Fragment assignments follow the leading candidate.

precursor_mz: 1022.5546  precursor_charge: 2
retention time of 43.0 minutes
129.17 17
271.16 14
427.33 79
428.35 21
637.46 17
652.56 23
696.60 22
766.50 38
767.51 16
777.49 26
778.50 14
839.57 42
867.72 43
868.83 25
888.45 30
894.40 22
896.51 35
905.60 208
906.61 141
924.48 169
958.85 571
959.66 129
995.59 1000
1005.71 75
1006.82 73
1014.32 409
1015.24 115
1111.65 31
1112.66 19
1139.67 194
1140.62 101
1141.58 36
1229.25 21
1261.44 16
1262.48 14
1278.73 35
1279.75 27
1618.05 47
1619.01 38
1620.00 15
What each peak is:
129.17,y1-H2O
271.16,b3
427.33,b4
428.35,b4 iso1
637.46,b6
652.56,y5
766.50,b7
767.51,b7 iso1
888.45,y7-NH3
905.60,y7
906.61,y7 iso1
1111.65,a10
1139.67,b10
1140.62,b10 iso1
1278.73,y10
1279.75,y10 iso1
1618.05,y13
1619.01,y13 iso1
Ranking:
  VNGRPLEMIEPRTLQYK (90%)
Mods: none
Elemental formula: C90H150N26O26S
Calculated mass: 2043.0935 Da
Precursor error: +0.5 ppm
Cleavages seen: 6 of 16
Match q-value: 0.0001
Protein: Small ribosomal subunit protein uS9 (RPS16, P62249)
Position in protein: 34-50
Precursor neutral mass: 2043.095 Da

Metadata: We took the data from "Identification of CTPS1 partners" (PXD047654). The sample is from Homo sapiens. Sample details: strain: HEK293T; material: cells; extract: GFP-Trap immunoprecipitate, on-bead tryptic digest. The digesting enzyme was trypsin. Acquisition: HCD on Orbitrap Fusion. Expect fragment mass errors of up to 0.5 m/z.